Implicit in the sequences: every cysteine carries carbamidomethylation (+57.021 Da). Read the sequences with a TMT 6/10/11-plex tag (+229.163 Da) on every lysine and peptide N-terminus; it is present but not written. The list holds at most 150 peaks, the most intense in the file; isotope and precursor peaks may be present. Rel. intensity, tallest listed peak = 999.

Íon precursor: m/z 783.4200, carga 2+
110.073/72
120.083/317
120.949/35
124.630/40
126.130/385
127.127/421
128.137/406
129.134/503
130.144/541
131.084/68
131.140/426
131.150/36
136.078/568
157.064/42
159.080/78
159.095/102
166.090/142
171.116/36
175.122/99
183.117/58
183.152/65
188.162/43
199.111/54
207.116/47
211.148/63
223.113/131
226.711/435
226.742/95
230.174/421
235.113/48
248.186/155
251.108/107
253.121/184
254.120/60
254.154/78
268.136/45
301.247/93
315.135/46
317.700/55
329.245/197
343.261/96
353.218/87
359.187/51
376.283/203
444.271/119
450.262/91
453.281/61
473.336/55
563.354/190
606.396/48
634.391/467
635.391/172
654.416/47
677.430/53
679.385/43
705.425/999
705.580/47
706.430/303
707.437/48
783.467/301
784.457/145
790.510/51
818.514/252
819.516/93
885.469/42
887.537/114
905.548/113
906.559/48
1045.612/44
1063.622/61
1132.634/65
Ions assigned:
* 166.090 = y1 +F
* 253.121 = y2 +S
* 450.262 = b2 +GY
* 563.354 = b3 +L
* 634.391 = b4 +A
* 705.425 = b5 +A
* 818.514 = b6 +I
* 905.548 = b7 +S
* 1063.622 = b9 +AS
* 235.113 = y2-18
* 887.537 = b7-18
* 1045.612 = b9-18
* 1132.634 = b10-18
* 606.396 = a4
* 677.430 = a5
* 790.510 = a6
* 131.084 = internal SA-28
* 159.080 = internal SA
* 223.113 = internal SY-28
* 251.108 = internal SY
* 120.083 = imm F
* 136.078 = imm Y
* 230.174 = whole tag
* 126.130 = tag reporter
* 127.127 = tag reporter
* 128.137 = tag reporter
* 129.134 = tag reporter
* 130.144 = tag reporter
* 131.140 = tag reporter
* 131.150 = tag reporter
* 254.120 = y2 isotope
* 635.391 = b4 isotope
* 706.430 = b5 isotope
* 707.437 = b5 2nd isotope
* 819.516 = b6 isotope
* 906.559 = b7 isotope
Peptide: GYLAAISASSYSF (prob. 0.99)
Mods: only the fixed ones
Formula: C70[13C]4H109N14[15N]O22
Monoisotopic mass: 1564.7976 Da
Precursor mass error: +17.8 ppm
Explained intensity: 71%
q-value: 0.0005

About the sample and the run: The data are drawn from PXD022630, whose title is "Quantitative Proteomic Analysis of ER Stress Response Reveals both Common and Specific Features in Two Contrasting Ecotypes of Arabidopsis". Biological source: Arabidopsis thaliana. The study compares the proteome response to endoplasmic reticulum stress, induced by tunicamycin, in seedlings of two Arabidopsis ecotypes (Col and Ler) differing in stress sensitivity, with a bzip28 bzip60 double mutant in the Col background as a further control. Untreated and treated seedlings were analysed in three biological replicates using TMT isobaric labelling, so each run holds a mix of conditions. Conditions of this sample: material: whole seedlings. Digestion of the proteins employed trypsin. The fragmentation method was HCD, and the measurements were made on Q Exactive.